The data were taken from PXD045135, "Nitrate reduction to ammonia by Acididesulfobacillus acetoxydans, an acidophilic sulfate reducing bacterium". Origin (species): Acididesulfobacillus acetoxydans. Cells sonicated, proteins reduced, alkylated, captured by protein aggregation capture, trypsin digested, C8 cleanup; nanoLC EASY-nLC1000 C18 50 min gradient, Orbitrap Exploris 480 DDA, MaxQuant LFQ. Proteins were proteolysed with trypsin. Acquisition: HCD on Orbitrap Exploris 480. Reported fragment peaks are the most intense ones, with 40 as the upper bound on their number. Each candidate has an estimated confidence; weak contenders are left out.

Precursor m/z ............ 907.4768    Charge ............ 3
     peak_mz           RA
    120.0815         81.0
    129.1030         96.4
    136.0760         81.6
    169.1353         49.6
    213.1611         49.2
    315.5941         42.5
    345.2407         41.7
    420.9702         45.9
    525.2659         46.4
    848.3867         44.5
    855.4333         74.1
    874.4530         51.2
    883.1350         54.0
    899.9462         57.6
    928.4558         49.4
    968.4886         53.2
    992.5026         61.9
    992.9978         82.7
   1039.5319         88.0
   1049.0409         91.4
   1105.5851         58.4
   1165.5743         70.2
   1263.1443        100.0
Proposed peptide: VPAENLLGQEGQGFKIAMITLDYGR
Chance of being right: 0.90
Elemental formula: C121H194N32O37S; Mass error: +3.0 ppm; Intensity explained: 51%; Backbone bonds with an ion: 6 of 24; Source protein: Acyl-CoA dehydrogenase (DEACI_1119, A0A8S0XAY4); Protein positions: 219-243; Species: Acididesulfobacillus acetoxydans; Order not shown by the fragments: P2-N5, G8-I16, M18-R25
Ions assigned:
120.0815	F immonium
136.0760	Y immonium
169.1353	a2
525.2659	PAENL internal
874.4530	y24^3
968.4886	y8
992.5026	y18^2
992.9978	y18^2+i
1039.5319	y9
1049.0409	y19^2
1105.5851	y20^2